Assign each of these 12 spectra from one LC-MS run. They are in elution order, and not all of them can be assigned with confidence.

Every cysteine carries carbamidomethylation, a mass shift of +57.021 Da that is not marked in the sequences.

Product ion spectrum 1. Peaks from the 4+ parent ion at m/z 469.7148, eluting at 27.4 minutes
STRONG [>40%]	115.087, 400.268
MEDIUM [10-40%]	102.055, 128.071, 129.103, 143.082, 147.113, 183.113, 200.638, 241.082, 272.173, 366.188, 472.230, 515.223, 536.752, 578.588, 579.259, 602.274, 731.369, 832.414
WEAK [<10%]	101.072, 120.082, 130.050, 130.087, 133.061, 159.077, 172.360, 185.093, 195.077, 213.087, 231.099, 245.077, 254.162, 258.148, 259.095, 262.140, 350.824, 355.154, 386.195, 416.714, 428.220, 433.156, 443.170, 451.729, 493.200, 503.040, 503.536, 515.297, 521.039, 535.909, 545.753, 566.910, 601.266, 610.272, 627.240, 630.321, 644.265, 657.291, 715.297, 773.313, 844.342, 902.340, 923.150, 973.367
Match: AAQRDN[Deamidated]EEETTDDPRK
Probability: 55%
Lower-ranked matches: AAQ[Deamidated]RDNEEETTDDPRK, probability 45%
Positional isomers that this scan does not fully resolve.
Assignments under the best match: 147.113 y1, 400.268 y3, 200.638 y3 2+, 515.297 y4, 258.148 y4 2+, 630.321 y5, 731.369 y6, 366.188 y6 2+, 832.414 y7, 416.714 y7 2+, 545.753 y9 2+, 610.272 y10 2+, 535.909 y13 3+, 578.588 y14 3+, 602.274 y15 3+, 143.082 b2, 657.291 b6, 129.103 y1-H2O, 130.087 y1-NH3, 472.230 y8-H2O 2+, 536.752 y9-H2O 2+, 601.266 y10-H2O 2+, 115.087 a2, 185.093 DP-CO internal, 213.087 DP internal, 231.099 ET internal, 241.082 EE-H2O internal, 245.077 N[Deamidated]E internal, 254.162 PR internal, 259.095 EE internal, 433.156 TTDD internal, 515.223 QRDN[Deamidated] internal, 101.072 Imm-Q, 102.055 Imm-E

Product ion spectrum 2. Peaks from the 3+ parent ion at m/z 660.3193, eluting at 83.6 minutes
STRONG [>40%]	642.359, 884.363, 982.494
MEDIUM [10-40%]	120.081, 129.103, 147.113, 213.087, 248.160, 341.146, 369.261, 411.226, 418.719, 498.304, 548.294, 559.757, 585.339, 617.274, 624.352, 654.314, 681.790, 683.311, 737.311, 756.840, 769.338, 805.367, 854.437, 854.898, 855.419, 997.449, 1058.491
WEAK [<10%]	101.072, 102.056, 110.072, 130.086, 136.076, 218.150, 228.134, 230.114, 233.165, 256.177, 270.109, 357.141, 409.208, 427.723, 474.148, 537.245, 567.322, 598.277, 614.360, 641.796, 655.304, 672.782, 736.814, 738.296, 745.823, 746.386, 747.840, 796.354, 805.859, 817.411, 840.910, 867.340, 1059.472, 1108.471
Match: RVIESGPDQLN[Deamidated]DNEYTK
Probability: 90%
Lower-ranked matches: RVIESGPDQLNDN[Deamidated]EYTK, probability 5%
Positional isomers that this scan does not fully resolve.
Assignments under the best match: 147.113 y1, 248.160 y2, 411.226 y3, 654.314 y5, 769.338 y6, 884.363 y7, 997.449 y8, 256.177 b2, 369.261 b3, 498.304 b4, 585.339 b5, 642.359 b6, 854.437 b8, 427.723 b8 2+, 982.494 b9, 548.294 b10 2+, 129.103 y1-H2O, 130.086 y1-NH3, 867.340 y7-NH3, 1108.471 y9-NH3, 120.081 b2-NH3 2+, 567.322 b5-H2O, 624.352 b6-H2O, 418.719 b8-H2O 2+, 614.360 a6, 213.087 PD internal, 270.109 GPD internal, 341.146 PDQ internal, 357.141 SGPD internal, 474.148 N[Deamidated]DNE internal, 101.072 Imm-Q, 102.056 Imm-E, 136.076 Imm-Y

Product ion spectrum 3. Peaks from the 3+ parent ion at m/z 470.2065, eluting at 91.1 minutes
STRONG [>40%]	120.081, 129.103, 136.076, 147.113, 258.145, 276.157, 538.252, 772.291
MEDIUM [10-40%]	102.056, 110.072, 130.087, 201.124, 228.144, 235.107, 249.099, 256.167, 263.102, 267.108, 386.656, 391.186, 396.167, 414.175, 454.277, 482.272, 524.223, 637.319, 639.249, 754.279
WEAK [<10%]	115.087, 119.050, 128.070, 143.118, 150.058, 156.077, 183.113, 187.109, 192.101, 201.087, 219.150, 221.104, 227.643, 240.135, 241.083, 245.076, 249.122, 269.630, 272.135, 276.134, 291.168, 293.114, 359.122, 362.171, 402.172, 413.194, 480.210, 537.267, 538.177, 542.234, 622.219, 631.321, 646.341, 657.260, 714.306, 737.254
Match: EHFQDDVFN[Deamidated]EK
Probability: 99%
Lower-ranked matches: none close
Assignments: 147.113 y1, 276.157 y2, 391.186 y3, 538.252 y4, 269.630 y4 2+, 637.319 y5, 267.108 b2, 414.175 b3, 542.234 b4, 657.260 b5, 772.291 b6, 386.656 b6 2+, 129.103 y1-H2O, 130.087 y1-NH3, 258.145 y2-H2O, 249.099 b2-H2O, 396.167 b3-H2O, 524.223 b4-H2O, 639.249 b5-H2O, 754.279 b6-H2O, 102.056 a1, 235.107 FN[Deamidated]-CO internal, 245.076 N[Deamidated]E internal, 263.102 FN[Deamidated] internal, 276.134 FQ internal, 359.122 QDD internal, 362.171 DVF internal, 413.194 HFQ internal, 110.072 Imm-H, 120.081 Imm-F

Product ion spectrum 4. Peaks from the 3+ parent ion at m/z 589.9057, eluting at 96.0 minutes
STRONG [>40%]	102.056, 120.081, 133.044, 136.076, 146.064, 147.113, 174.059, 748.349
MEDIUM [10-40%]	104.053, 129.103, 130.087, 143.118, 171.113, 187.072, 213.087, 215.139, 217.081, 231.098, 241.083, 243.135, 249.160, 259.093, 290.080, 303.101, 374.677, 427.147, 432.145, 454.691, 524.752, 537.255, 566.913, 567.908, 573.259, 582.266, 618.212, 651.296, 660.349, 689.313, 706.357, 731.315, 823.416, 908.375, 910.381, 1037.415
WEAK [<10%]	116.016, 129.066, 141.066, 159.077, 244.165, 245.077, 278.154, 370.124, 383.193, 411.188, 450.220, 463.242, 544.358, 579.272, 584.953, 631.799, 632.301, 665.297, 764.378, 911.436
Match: [Acetyl]-MEEEGLECPNSSSEK
Probability: 99%
Lower-ranked matches: none close
Assignments: 147.113 y1, 450.220 y4, 537.255 y5, 651.296 y6, 748.349 y7, 374.677 y7 2+, 908.375 y8, 454.691 y8 2+, 1037.415 y9, 174.059 b1, 303.101 b2, 432.145 b3, 618.212 b5, 129.103 y1-H2O, 130.087 y1-NH3, 731.315 y7-NH3, 146.064 a1, 102.056 Imm-E, 104.053 Imm-M, 133.044 Imm-C(cam)

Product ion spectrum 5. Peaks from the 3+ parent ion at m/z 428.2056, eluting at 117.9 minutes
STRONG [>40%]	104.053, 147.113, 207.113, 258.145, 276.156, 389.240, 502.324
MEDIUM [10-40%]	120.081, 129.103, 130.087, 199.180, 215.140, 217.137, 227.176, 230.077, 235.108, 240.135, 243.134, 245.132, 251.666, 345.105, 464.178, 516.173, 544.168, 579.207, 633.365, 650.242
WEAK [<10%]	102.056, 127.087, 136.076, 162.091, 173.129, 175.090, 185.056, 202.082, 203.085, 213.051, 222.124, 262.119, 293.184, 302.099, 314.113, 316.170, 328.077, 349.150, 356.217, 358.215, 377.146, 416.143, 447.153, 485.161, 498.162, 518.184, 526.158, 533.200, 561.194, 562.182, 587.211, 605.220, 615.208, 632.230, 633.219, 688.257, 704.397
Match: SFNDDAMLIEK
Probability: 99%
Lower-ranked matches: none close
Assignments: 147.113 y1, 276.156 y2, 389.240 y3, 502.324 y4, 251.666 y4 2+, 633.365 y5, 704.397 y6, 235.108 b2, 349.150 b3, 464.178 b4, 579.207 b5, 650.242 b6, 129.103 y1-H2O, 130.087 y1-NH3, 258.145 y2-H2O, 447.153 b4-NH3, 561.194 b5-H2O, 562.182 b5-NH3, 632.230 b6-H2O, 633.219 b6-NH3, 207.113 a2, 175.090 AM-CO internal, 199.180 LI-CO internal, 202.082 ND-CO internal, 203.085 AM internal, 215.140 IE-CO internal, 217.137 ML-CO internal, 227.176 LI internal, 230.077 ND internal, 243.134 IE internal, 245.132 ML internal, 262.119 FN internal, 302.099 DDA internal, 316.170 AML internal, 345.105 NDD internal, 356.217 LIE internal, 358.215 MLI internal, 377.146 FND internal, 416.143 NDDA internal, 102.056 Imm-E, 104.053 Imm-M, 120.081 Imm-F

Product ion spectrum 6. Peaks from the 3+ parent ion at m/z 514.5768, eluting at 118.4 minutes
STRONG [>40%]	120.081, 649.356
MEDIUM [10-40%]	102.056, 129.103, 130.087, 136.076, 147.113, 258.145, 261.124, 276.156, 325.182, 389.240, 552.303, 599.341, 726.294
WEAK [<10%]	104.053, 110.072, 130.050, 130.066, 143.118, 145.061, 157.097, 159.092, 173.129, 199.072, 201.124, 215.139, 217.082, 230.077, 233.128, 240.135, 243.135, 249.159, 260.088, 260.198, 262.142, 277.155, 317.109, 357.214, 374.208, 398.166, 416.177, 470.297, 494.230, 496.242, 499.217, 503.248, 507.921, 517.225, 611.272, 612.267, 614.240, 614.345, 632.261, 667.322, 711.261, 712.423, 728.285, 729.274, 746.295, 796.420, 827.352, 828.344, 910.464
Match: VGSGDTN[Deamidated]NFPYLEK
Probability: 90%
Lower-ranked matches: VGSGDTNN[Deamidated]FPYLEK, probability 5%
Positional isomers that this scan does not fully resolve.
Assignments under the best match: 147.113 y1, 276.156 y2, 389.240 y3, 552.303 y4, 649.356 y5, 325.182 y5 2+, 796.420 y6, 910.464 y7, 157.097 b2, 416.177 b5, 517.225 b6, 746.295 b8, 130.087 y1-NH3, 258.145 y2-H2O, 130.066 y2-NH3 2+, 398.166 b5-H2O, 499.217 b6-H2O, 614.240 b7-H2O, 728.285 b8-H2O, 729.274 b8-NH3, 129.103 a2, 145.061 GS internal, 199.072 DT-H2O internal, 215.139 LE-CO internal, 217.082 DT internal, 230.077 N[Deamidated]N internal, 233.128 PY-CO internal, 243.135 LE internal, 249.159 YL-CO internal, 260.088 SGD internal, 261.124 PY internal, 277.155 YL internal, 317.109 GSGD internal, 374.208 PYL internal, 503.248 PYLE internal, 102.056 Imm-E, 120.081 Imm-F, 136.076 Imm-Y

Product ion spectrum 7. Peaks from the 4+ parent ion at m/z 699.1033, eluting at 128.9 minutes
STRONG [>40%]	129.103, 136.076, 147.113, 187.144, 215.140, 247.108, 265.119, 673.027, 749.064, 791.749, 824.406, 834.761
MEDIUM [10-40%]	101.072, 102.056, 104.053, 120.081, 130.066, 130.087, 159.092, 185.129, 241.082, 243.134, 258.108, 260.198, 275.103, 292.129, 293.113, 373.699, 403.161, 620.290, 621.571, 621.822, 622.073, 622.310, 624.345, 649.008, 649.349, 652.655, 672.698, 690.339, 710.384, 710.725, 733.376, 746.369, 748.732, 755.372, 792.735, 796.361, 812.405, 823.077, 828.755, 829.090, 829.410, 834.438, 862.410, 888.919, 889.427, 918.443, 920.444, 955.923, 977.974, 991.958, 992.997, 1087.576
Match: EYQEDLALRAQNDVAARQTTEMLK
Probability: 90%
Lower-ranked matches: none close
Assignments: 147.113 y1, 260.198 y2, 624.345 y11 2+, 649.008 y17 3+, 672.698 y18 3+, 710.384 y19 3+, 748.732 y20 3+, 791.749 y21 3+, 834.438 y22 3+, 293.113 b2, 129.103 y1-H2O, 130.087 y1-NH3, 275.103 b2-H2O, 403.161 b3-H2O, 102.056 a1, 265.119 a2, 101.072 Imm-Q, 104.053 Imm-M, 136.076 Imm-Y, 749.064 y20 3+ M+1

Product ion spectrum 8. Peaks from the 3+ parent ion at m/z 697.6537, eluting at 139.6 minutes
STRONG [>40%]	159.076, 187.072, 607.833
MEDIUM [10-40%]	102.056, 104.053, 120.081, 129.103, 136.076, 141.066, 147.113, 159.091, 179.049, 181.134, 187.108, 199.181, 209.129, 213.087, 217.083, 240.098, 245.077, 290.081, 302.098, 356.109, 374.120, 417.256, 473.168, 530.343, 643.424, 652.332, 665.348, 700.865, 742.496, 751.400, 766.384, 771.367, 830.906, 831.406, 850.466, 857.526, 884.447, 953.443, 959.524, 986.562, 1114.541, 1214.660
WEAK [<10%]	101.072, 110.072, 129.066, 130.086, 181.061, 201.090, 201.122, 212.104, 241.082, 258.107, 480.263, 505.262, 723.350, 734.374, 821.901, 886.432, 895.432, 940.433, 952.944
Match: GEDEEMADPMEDVIIRNK
Probability: 99%
Lower-ranked matches: none close
Assignments: 147.113 y1, 417.256 y3, 530.343 y4, 643.424 y5, 742.496 y6, 857.526 y7, 986.562 y8, 1214.660 y10, 607.833 y10 2+, 665.348 y11 2+, 700.865 y12 2+, 766.384 y13 2+, 830.906 y14 2+, 895.432 y15 2+, 952.944 y16 2+, 187.072 b2, 302.098 b3, 129.103 y1-H2O, 130.086 y1-NH3, 821.901 y14-H2O 2+, 886.432 y15-H2O 2+, 159.076 a2, 213.087 DP internal, 217.083 ED-CO internal, 245.077 ED internal, 356.109 EDE-H2O internal, 374.120 EDE internal, 473.168 DPME internal, 102.056 Imm-E, 104.053 Imm-M, 831.406 y14 2+ M+1, 953.443 y16 2+ M+1

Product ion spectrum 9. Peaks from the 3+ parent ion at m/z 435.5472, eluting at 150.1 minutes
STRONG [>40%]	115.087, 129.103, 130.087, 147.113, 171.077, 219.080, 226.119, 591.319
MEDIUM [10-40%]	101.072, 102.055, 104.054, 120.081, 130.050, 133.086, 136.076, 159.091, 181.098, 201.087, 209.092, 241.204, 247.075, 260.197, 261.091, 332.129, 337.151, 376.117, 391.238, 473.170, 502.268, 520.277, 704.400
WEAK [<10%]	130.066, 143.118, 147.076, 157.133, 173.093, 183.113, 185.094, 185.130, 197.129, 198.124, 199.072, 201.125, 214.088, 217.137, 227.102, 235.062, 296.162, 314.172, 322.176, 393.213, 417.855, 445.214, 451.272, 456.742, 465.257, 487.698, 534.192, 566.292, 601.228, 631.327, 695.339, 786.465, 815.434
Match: DMEPQLAEMIK
Probability: 99%
Lower-ranked matches: none close
Assignments: 147.113 y1, 260.197 y2, 391.238 y3, 520.277 y4, 591.319 y5, 296.162 y5 2+, 704.400 y6, 465.257 y8 2+, 247.075 b2, 376.117 b3, 473.170 b4, 601.228 b5, 129.103 y1-H2O, 130.087 y1-NH3, 502.268 y4-H2O, 815.434 y7-NH3, 456.742 y8-NH3 2+, 219.080 a2, 157.133 LA-CO internal, 173.093 AE-CO internal, 185.130 LA internal, 198.124 PQ-CO internal, 201.087 AE internal, 209.092 EP-H2O internal, 226.119 PQ internal, 227.102 EP internal, 261.091 ME internal, 314.172 LAE internal, 332.129 AEM internal, 445.214 LAEM internal, 101.072 Imm-Q, 102.055 Imm-E, 104.054 Imm-M

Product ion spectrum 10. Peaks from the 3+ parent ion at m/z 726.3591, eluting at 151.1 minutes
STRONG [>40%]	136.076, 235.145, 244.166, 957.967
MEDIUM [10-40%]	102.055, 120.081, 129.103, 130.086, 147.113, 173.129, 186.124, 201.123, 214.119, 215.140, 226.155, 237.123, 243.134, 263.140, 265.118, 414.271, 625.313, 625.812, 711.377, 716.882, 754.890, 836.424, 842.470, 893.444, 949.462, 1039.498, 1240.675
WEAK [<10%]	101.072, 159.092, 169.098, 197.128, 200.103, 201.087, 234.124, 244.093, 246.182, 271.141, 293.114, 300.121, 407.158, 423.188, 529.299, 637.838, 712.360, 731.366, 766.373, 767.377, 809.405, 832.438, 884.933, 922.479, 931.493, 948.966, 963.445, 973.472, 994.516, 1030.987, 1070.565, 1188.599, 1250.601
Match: VYENYSFEELRFASPTPK
Probability: 99%
Lower-ranked matches: none close
Assignments: 147.113 y1, 244.166 y2, 529.299 y5, 637.838 y11 2+, 711.377 y12 2+, 754.890 y13 2+, 836.424 y14 2+, 893.444 y15 2+, 957.967 y16 2+, 1039.498 y17 2+, 263.140 b2, 129.103 y1-H2O, 130.086 y1-NH3, 226.155 y2-H2O, 884.933 y15-NH3 2+, 948.966 y16-H2O 2+, 949.462 y16-NH3 2+, 1030.987 y17-NH3 2+, 235.145 a2, 215.140 EL-CO internal, 243.134 EL internal, 244.093 EN internal, 265.118 YE-CO internal, 293.114 YE internal, 407.158 YEN internal, 102.055 Imm-E, 120.081 Imm-F, 136.076 Imm-Y

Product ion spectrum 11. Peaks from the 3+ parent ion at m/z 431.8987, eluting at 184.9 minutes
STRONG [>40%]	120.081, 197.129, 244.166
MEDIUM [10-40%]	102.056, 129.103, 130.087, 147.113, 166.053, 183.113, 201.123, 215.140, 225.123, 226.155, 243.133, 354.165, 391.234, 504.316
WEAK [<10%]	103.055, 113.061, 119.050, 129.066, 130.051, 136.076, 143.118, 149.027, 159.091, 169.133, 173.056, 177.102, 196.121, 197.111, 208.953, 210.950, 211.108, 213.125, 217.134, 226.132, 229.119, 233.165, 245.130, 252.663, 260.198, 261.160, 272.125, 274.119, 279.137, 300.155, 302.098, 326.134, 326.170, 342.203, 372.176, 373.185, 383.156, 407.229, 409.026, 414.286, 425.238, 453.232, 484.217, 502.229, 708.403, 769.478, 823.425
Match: EIEVDGFLFPK
Probability: 99%
Lower-ranked matches: none close
Assignments: 147.113 y1, 244.166 y2, 391.234 y3, 196.121 y3 2+, 504.316 y4, 252.663 y4 2+, 708.403 y6, 823.425 y7, 243.133 b2, 372.176 b3, 129.103 y1-H2O, 130.087 y1-NH3, 226.155 y2-H2O, 225.123 b2-H2O, 354.165 b3-H2O, 453.232 b4-H2O, 102.056 a1, 215.140 a2, 173.056 DG internal, 201.123 EV-CO internal, 211.108 EV-H2O internal, 217.134 FP-CO internal, 229.119 EV internal, 233.165 FL-CO internal, 245.130 FP internal, 261.160 FL internal, 272.125 VDG internal, 342.203 IEV internal, 120.081 Imm-F

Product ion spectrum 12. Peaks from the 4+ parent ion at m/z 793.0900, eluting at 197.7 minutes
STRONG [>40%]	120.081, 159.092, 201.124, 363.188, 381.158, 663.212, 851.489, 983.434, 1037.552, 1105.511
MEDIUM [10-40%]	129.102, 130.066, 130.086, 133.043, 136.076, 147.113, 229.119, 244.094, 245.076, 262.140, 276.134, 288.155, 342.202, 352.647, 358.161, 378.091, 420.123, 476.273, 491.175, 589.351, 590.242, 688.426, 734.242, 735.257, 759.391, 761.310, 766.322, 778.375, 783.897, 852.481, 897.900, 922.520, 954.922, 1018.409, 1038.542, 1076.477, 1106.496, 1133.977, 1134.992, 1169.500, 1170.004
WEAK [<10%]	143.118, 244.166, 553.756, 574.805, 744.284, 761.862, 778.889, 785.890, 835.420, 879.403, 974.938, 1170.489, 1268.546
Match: CCGLVNGAADWGNNFQHYPELCACLDK
Probability: 99%
Lower-ranked matches: none close
Assignments: 147.113 y1, 262.140 y2, 766.322 y6, 879.403 y7, 1105.511 y9, 897.900 y14 2+, 954.922 y15 2+, 983.434 y16 2+, 1076.477 y17 2+, 1133.977 y18 2+, 1169.500 y19 2+, 378.091 b3, 491.175 b4, 590.242 b5, 761.310 b7, 1018.409 b10, 129.102 y1-H2O, 130.086 y1-NH3, 744.284 b7-NH3, 133.043 a1, 201.124 LD-CO internal, 229.119 LD internal, 276.134 FQ internal, 120.081 Imm-F, 136.076 Imm-Y, 159.092 Imm-W, 1170.004 y19 2+ M+1

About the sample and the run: Species: Homo sapiens. Recorded for this sample: material: colorectal tissue, microdissected cells (FFPE); clinical group: adenoma. Proteolysis: trypsin. Fragmentation = HCD.